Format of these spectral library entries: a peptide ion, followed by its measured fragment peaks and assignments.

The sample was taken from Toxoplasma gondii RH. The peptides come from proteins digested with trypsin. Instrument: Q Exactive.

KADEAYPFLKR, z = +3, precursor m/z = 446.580
102.055	6 [imm(E)]
110.071	10
112.087	7 [imm(R-NH3)]
115.087	5
116.071	5
120.081	15 [imm(F)]
129.103	17
136.076	31 [imm(Y)]
143.118	13
144.077	9
147.113	3
157.109	4 [y1-H2O]
157.133	4
158.093	16 [y1-NH3]
171.113	12
175.119	100 [y1]
215.114	5
216.135	6
241.130	8
259.140	72
272.161	14
276.167	6
316.115	4 [int ADE]
330.713	7 [y5++]
372.226	3
384.238	4
393.226	4
402.245	12
404.251	5
411.236	29
412.227	7
416.299	8 [y3]
428.262	14
429.247	43
515.245	5 [b5]
563.366	11 [y4]
572.294	3
632.297	3
660.421	18 [y5]
678.303	3 [b6]
Est. probability: 0.99

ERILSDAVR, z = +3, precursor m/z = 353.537
84.044	7 [imm(E-H2O)]
84.081	13
86.097	100 [imm(L/I)]
88.039	6 [imm(D)]
110.071	9
112.087	2 [imm(R-NH3)]
116.071	5
120.081	6
129.102	10
136.076	3
143.118	6
147.113	2
157.061	5
158.093	7 [y1-NH3]
175.072	2 [int SD-CO]
175.119	31 [y1]
187.071	2 [int DA]
203.066	5 [int SD]
209.947	6
257.161	5 [y2-NH3]
268.141	15 [b2-H2O]
269.124	14 [b2-NH3]
274.104	3 [int SDA]
274.187	17 [y2]
286.151	33 [b2]
305.780	2
310.189	2
345.225	39 [y3]
371.240	9 [a3]
381.224	19 [b3-H2O]
398.249	5
399.235	24 [b3]
442.240	2 [y4-H2O]
460.252	22 [y4]
484.324	5 [a4]
494.306	7 [b4-H2O]
512.318	8 [b4]
529.271	7 [y5-H2O]
547.285	21 [y5]
714.373	2 [b6]
Est. probability: 0.99

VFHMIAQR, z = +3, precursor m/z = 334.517
70.065	38
72.081	100 [imm(V)]
84.045	6 [imm(Q-NH3)]
84.081	31
86.096	83 [imm(L/I)]
104.053	4 [imm(M)]
110.072	42 [imm(H)]
115.087	8
120.081	83 [imm(F)]
129.102	37
130.066	7
130.086	5
136.076	4
143.118	6
147.113	7
157.134	7
158.093	4 [y1-NH3]
166.062	10
175.119	24 [y1]
191.119	4
199.181	4
209.140	6
212.119	5
237.134	9
246.158	7
257.140	8 [int FH-CO]
261.156	4
268.108	9
285.135	23 [int FH]
303.178	4 [y2]
374.211	12 [y3]
378.202	8 [y6++]
384.203	7 [b3]
387.244	4
416.176	4 [int FHM]
432.255	5
470.272	4 [y4-NH3]
487.300	16 [y4]
618.340	27 [y5]
689.372	4
Est. probability: 0.99

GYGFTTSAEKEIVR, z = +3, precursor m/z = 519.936
110.071	8
119.049	3
120.081	30 [imm(F)]
129.103	15
130.086	4
133.043	3
136.076	100 [imm(Y)]
147.113	3
159.092	3
175.121	12 [y1]
177.102	23 [int GF-CO]
185.092	8 [int TT-H2O]
193.098	89 [a2]
203.103	3 [int TT]
205.097	10 [int GF]
221.092	9 [b2]
221.128	2
288.136	6
387.272	3 [y3]
389.180	3
466.268	3 [y8++]
516.315	7 [y4]
516.787	4 [y9++]
567.314	3 [y10++]
644.410	15 [y5]
669.358	7 [y12++]
773.455	12 [y6]
829.451	7
844.489	13 [y7]
931.528	21 [y8]
932.513	8
1032.571	14 [y9]
1133.624	5 [y10]
Est. probability: 0.99

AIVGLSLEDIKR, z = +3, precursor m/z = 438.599
143.118	30 [int GL-CO]
157.097	8 [int VG]
157.134	100 [a2]
171.113	8 [int GL]
173.129	20 [int LS-CO]
175.119	16 [y1]
185.129	26 [b2]
201.123	8 [int LS]
209.638	10
240.135	3 [int GLS-H2O]
258.146	9 [int GLS]
416.298	17 [y3]
430.745	9 [y7++]
487.289	3 [y8++]
531.325	15 [y4]
660.369	35 [y5]
773.458	20 [y6]
774.447	4
860.485	44 [y7]
Est. probability: 0.99